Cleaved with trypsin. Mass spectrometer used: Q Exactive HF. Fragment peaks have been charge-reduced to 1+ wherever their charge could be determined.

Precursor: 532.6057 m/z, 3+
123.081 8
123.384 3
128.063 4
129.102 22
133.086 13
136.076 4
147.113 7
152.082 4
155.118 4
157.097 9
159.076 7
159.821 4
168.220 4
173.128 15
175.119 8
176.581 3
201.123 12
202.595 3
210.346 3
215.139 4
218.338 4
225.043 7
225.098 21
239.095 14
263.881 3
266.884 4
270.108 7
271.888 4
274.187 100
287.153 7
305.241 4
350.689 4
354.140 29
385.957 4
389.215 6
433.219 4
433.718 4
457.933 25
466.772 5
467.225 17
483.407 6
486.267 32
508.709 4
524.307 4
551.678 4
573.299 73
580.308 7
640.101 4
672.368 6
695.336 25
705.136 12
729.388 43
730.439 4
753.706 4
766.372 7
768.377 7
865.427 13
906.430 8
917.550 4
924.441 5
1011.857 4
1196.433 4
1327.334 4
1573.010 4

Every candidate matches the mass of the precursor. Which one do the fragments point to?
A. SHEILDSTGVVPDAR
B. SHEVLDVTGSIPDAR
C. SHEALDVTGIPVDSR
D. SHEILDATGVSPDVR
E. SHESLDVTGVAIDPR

Candidate D. Matched b and y ions stand at 6 for A, 3 for B, 5 for C, 15 for D and 3 for E.

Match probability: 99%
Interpreted peaks: {"y1": 175.119, "y2": 274.187, "y3": 389.215, "y4": 486.267, "y5": 573.299, "y5++": 287.153, "y6": 672.368, "y7": 729.388, "b2": 225.098, "b3": 354.140, "b4": 467.225, "b5": 580.308, "b6": 695.336, "b7": 766.372, "b9": 924.441, "b9-H2O": 906.430, "internal GV-CO": 129.102, "internal GV": 157.097, "internal TG": 159.076}